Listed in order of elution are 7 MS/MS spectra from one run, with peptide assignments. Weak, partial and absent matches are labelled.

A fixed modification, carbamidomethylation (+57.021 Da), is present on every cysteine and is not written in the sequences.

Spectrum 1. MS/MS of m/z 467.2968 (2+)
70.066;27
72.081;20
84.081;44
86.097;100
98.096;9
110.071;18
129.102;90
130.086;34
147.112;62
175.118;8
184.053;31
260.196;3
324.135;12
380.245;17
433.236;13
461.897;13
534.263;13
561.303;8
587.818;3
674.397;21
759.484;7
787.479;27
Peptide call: KRFELLK, probability 75%
Matched peaks: 147.112 -> y(1); 260.196 -> y(2); 674.397 -> b(5); 787.479 -> b(6); 129.102 -> y(1)-H2O; 130.086 -> y(1)-NH3; 759.484 -> a(6); 84.081 -> imm(K-NH3); 86.097 -> imm(L/I)

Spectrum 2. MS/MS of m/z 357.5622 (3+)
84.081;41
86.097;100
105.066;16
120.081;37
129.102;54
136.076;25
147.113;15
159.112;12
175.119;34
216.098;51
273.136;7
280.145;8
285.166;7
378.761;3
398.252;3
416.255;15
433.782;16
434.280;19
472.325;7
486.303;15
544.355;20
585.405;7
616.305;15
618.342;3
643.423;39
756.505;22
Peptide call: VSQIVQLKR, probability 85%
Matched peaks: 175.119 -> y(1); 544.355 -> y(4); 643.423 -> y(5); 756.505 -> y(6); 378.761 -> y(6)++; 486.303 -> y(8)++; 434.280 -> y(7)-NH3++; 159.112 -> a(2); 216.098 -> int(SQ); 84.081 -> imm(K-NH3); 86.097 -> imm(L/I)

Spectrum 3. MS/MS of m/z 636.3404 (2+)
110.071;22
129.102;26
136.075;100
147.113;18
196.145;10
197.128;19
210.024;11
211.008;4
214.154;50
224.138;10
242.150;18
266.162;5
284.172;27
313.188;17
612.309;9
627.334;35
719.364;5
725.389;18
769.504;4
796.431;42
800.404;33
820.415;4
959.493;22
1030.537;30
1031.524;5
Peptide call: LGAADLAIWDAR, probability 35%
Matched peaks: 959.493 -> y(8); 1030.537 -> y(9); 242.150 -> b(3); 313.188 -> b(4); 224.138 -> b(3)-H2O; 214.154 -> a(3); 627.334 -> precursor-H2O++

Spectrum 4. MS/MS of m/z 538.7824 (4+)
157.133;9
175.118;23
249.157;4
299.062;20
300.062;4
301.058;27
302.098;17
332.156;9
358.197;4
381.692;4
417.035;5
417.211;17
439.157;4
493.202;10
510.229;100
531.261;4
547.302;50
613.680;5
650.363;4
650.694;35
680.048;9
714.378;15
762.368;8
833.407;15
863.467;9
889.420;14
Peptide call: none found

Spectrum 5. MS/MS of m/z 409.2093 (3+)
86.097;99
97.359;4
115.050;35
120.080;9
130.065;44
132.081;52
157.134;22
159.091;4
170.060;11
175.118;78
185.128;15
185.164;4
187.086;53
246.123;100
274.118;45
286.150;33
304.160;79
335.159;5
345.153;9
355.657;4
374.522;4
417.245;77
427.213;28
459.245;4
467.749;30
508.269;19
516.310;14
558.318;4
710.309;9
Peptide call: NPSNPAEVIER, probability 85%
Matched peaks: 175.118 -> y(1); 304.160 -> y(2); 417.245 -> y(3); 516.310 -> y(4); 710.309 -> b(7); 286.150 -> y(2)-H2O; 86.097 -> imm(L/I)

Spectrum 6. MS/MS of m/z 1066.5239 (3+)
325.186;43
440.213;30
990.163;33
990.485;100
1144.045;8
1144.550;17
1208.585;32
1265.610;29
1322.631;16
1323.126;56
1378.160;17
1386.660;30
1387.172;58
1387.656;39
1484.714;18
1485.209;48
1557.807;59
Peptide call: none found

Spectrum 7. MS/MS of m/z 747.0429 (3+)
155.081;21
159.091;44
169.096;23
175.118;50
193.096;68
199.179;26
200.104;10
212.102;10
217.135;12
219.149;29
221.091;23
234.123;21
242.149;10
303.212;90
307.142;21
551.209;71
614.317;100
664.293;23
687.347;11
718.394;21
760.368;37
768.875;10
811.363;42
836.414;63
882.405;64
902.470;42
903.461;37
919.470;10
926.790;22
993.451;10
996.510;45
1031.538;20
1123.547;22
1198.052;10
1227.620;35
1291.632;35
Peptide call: unknown

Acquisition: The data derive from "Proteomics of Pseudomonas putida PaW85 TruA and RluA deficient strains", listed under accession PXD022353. Taxonomy: Pseudomonas putida KT2440. The study asks how loss of the tRNA pseudouridine synthases TruA or RluA changes the proteome of Pseudomonas putida, in relation to an elevated mutation frequency. Wild-type, truA deletion and rluA deletion strains were grown in three independent cultures each to mid-log phase and compared by label-free whole-cell proteomics. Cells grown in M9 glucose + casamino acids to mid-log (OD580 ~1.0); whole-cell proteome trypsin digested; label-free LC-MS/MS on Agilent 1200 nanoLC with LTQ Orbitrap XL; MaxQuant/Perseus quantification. Digest: trypsin. The data come from LTQ Orbitrap XL.